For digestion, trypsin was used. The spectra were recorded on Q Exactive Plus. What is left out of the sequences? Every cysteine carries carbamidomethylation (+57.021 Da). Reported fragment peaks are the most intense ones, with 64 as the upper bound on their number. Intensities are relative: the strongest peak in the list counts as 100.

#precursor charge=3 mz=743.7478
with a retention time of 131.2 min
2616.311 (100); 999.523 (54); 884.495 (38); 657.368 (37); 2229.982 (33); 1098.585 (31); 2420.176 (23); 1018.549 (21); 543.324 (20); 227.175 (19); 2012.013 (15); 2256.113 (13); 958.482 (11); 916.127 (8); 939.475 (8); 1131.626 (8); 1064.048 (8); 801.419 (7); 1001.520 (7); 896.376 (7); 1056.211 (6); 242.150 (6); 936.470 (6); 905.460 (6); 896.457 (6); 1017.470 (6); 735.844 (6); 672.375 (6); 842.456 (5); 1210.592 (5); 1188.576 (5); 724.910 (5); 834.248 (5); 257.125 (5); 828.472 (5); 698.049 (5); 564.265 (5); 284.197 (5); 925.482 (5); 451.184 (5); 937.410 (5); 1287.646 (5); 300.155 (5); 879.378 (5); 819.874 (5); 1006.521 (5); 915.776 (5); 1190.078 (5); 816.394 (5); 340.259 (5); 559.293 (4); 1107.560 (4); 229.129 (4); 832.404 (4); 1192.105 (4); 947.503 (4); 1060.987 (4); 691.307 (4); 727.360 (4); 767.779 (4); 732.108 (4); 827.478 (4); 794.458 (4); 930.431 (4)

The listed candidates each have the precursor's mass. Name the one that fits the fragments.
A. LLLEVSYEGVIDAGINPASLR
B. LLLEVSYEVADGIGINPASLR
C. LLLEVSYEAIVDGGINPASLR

C.

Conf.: 99%
Assignments: [(999.523, "y10"), (884.495, "y9"), (657.368, "y6"), (1098.585, "y11"), (1018.549, "b9"), (543.324, "y5"), (227.175, "b2"), (1131.626, "b10"), (936.470, "y18-18(2+)"), (284.197, "internal-AIV"), (451.184, "internal-SYEA"), (340.259, "b3"), (947.503, "b8"), (827.478, "y8")]